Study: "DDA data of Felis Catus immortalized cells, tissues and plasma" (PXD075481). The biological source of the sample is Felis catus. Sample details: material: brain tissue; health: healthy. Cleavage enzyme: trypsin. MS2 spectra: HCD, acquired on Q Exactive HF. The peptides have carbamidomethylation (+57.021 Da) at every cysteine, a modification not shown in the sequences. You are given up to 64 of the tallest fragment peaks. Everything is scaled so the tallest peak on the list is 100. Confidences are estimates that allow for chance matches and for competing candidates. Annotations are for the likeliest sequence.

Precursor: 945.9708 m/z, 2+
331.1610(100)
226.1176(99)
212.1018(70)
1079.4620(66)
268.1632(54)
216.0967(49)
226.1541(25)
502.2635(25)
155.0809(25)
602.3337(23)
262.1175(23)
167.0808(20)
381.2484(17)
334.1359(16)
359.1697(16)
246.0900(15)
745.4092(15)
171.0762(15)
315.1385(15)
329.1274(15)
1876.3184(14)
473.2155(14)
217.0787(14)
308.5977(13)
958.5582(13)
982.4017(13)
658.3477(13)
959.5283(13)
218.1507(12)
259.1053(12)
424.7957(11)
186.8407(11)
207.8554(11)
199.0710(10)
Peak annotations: {"982.40": "y8", "1079.46": "y9 +P", "268.16": "b3 +LPG", "381.25": "b4 +L"}
Plausible peptides:
  LPGLLGNFPGPYEEEMK (90%)
Mods: none; Calculated mass: 1889.9233 Da; Intensity explained: 17%; Bond coverage: 4 of 16; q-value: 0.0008; Protein's organism: Felis catus; Stretches of unproven order: L1-G3, L5-F8, G10-K17